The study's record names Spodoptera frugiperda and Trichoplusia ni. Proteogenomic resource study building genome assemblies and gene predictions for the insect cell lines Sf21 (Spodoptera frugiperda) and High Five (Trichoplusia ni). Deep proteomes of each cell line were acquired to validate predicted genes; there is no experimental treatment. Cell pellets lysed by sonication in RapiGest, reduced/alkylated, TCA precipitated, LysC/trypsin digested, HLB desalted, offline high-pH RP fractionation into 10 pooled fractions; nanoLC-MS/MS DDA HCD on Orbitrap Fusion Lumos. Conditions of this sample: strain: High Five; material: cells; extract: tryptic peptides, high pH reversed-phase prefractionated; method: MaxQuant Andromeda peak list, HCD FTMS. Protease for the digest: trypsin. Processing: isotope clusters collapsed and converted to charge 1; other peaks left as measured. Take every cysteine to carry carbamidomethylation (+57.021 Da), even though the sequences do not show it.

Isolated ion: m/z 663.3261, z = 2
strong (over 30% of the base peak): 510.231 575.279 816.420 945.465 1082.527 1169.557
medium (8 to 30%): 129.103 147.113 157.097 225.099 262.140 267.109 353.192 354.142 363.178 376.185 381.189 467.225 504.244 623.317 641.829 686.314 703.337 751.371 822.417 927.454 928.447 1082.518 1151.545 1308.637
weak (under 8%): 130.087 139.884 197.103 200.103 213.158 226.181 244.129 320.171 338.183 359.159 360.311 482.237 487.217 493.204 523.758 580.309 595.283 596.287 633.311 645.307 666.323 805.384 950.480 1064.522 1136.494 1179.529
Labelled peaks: 129.103: a1, 130.087: y1-NH3, 147.113: y1, 157.097: b1, 197.103: internal-SH-CO, 200.103: internal-QA, 225.099: internal-SH, 244.129: b2, 262.140: y2, 267.109: internal-HE, 353.192: a3, 354.142: internal-SHE, 359.159: y3-NH3, 363.178: b3-H2O, 376.185: y3, 381.189: b3, 467.225: b8-NH3++, 482.237: a4, 487.217: y4-NH3, 504.244: y4, 510.231: b4, 523.758: b9-H2O++, 575.279: y5, 623.317: b5, 686.314: y6-NH3, 703.337: y6, 751.371: b6, 805.384: b7-NH3, 816.420: y7, 822.417: b7, 927.454: y8-H2O, 928.447: y8-NH3, 945.465: y8, 950.480: b8, 1064.522: b9, 1082.518: y9, 1151.545: y10-H2O, 1169.557: y10, 1179.529: b10
Possible peptides: {"[+43.0058]-ISHELQAQNDK": "90%"}
Chemical formula: C54H88N18O21 | Monoisotopic mass: 1324.6371 Da | Share of listed intensity explained: 81% | Bonds covered: 10 of 10 | Observed mass: 1324.638 Da | Residues whose order the peaks leave open: none